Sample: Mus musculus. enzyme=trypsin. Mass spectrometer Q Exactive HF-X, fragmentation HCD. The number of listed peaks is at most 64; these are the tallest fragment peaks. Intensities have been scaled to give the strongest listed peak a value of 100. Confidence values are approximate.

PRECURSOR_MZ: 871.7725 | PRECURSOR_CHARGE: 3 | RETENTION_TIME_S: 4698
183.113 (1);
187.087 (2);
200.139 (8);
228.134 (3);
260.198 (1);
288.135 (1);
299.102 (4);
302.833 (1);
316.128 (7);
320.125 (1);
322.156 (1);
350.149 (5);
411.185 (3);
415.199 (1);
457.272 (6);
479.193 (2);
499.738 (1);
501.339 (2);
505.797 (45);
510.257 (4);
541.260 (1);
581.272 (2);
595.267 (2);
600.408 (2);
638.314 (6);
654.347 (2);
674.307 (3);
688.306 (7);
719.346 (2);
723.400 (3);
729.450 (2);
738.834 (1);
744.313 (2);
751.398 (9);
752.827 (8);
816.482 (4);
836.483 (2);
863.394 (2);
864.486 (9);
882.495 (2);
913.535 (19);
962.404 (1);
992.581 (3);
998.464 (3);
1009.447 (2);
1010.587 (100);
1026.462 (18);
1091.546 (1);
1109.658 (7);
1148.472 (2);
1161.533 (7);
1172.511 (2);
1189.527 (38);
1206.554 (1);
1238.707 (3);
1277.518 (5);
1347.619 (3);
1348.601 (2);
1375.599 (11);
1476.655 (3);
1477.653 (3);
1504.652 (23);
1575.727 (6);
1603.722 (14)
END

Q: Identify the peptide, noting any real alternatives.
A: NLGYRDSGYYWEVPPSEVQLLK, 99%

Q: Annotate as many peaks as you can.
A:
- a2, 200.139
- b2, 228.134
- y2, 260.198
- internal WE-CO, 288.135
- internal WE, 316.128
- internal YW-CO, 322.156
- internal YW, 350.149
- internal PPSE, 411.185
- internal WEV, 415.199
- y8++, 457.272
- internal YWE, 479.193
- y4, 501.339
- y9++, 505.797
- internal PPSEV, 510.257
- internal PSEVQ, 541.260
- b10++, 595.267
- y5, 600.408
- internal PPSEVQ, 638.314
- internal PSEVQL, 654.347
- b11++, 688.306
- b6, 719.346
- y6, 729.450
- b12-NH3++, 744.313
- b12++, 752.827
- y7, 816.482
- b8, 863.394
- y8, 913.535
- y9-H2O, 992.581
- a9, 998.464
- y9, 1010.587
- b9, 1026.462
- y10, 1109.658
- a10, 1161.533
- b10, 1189.527
- y11, 1238.707
- a11, 1347.619
- b11, 1375.599
- a12, 1476.655
- a12 13C, 1477.653
- b12, 1504.652
- a13, 1575.727
- b13, 1603.722

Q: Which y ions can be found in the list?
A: y2, y4, y5, y6, y7, y8, y9, y10 and y11.

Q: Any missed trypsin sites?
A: Cleavage was missed after R5, for a total of 1.

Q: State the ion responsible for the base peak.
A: The annotation at m/z 1010.587 is y9, which stands for the last 9 residues (PPSEVQLLK), charge 1+.